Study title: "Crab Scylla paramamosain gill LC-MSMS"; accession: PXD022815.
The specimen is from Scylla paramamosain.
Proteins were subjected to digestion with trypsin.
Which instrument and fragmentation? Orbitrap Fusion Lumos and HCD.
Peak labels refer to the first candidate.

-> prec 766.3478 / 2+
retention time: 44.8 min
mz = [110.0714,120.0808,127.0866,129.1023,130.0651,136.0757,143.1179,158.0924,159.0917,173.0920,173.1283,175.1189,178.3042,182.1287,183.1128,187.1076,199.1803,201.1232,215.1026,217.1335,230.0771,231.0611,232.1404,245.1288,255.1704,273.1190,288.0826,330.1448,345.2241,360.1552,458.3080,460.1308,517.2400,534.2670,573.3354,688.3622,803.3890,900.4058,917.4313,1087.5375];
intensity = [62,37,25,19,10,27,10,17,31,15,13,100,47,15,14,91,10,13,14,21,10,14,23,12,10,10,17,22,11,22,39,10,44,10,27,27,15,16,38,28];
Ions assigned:
y1 +R	175.12
y2 +G	232.14
y3 +L	345.22
y4 +L	458.31
y5 +D	573.34
y6 +D	688.36
y7 +D	803.39
y8 +N	917.43
y10 +GL	1087.54
b2 +DV	215.10
y1-NH3	158.09
y8-NH3	900.41
a2	187.11
internal ND	230.08
internal DD	231.06
internal DDG	288.08
internal NDDD	460.13
Top candidate: DVDDGLNDDDLLGR - very high
Mods: none; Calculated monoisotopic mass: 1530.6798 Da; Share of listed intensity explained: 50%; Bonds covered: 10 of 13; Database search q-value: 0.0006; Protein: Uncharacterized protein (O3P69_012187, A0AAW0TEE9); Residues: 472-485; Observed mass: 1530.681 Da